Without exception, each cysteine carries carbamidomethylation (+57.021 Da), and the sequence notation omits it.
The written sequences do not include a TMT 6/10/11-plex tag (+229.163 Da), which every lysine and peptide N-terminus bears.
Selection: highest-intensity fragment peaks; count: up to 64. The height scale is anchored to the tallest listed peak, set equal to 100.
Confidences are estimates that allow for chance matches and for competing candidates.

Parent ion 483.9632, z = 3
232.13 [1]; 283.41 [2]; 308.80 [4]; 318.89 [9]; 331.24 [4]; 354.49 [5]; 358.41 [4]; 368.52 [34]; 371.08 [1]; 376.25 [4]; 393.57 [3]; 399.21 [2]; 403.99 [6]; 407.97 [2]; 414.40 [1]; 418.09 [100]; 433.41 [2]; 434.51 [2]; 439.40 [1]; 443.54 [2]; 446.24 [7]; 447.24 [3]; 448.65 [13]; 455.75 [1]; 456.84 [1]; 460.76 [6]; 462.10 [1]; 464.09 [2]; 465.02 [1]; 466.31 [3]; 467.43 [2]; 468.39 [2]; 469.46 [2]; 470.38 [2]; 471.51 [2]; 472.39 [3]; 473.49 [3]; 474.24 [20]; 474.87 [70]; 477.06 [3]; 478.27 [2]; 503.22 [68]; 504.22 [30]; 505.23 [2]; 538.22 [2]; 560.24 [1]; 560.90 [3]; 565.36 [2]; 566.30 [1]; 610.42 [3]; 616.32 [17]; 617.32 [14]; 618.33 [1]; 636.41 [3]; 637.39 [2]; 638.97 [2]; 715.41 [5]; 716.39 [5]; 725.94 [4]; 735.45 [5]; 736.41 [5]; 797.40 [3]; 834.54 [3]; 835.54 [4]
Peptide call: HVVAVVLGDVGR - very strong, 99%
Elemental formula: C62[13C]4H113N18[15N]O17
Theoretical neutral mass: 1448.8666 Da
Precursor error: +0.8 ppm
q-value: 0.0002
Organism: Homo sapiens
Observed mass: 1448.868 Da
Peak identities:
- b6++, 418.09
- y5, 503.22
- b5++, 368.52
- y5 M+1, 504.22
- b7++, 474.24
- y6, 616.32
- b4++, 318.89
- y4, 446.24
- y7, 715.41
- b5, 735.45
- y6++, 308.80
- y3, 331.24
- b2, 466.31
- b4, 636.41
- b6, 834.54

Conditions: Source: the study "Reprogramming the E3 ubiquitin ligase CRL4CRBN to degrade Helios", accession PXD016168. The sample originates from Homo sapiens. Experimental condition: run type: fraction series; strain: Jurkat; material: cells; health: T-cell acute lymphoblastic leukemia cell line; time: 4 hours; tmt channels: vehicle (DMSO) x3, ALV1 1 µM, ALV2 1 µM; fraction: 5. The sample was digested using trypsin. The instrument was Orbitrap Fusion Lumos, and the fragmentation method was CID. Fragment m/z values are accurate only to about 0.5.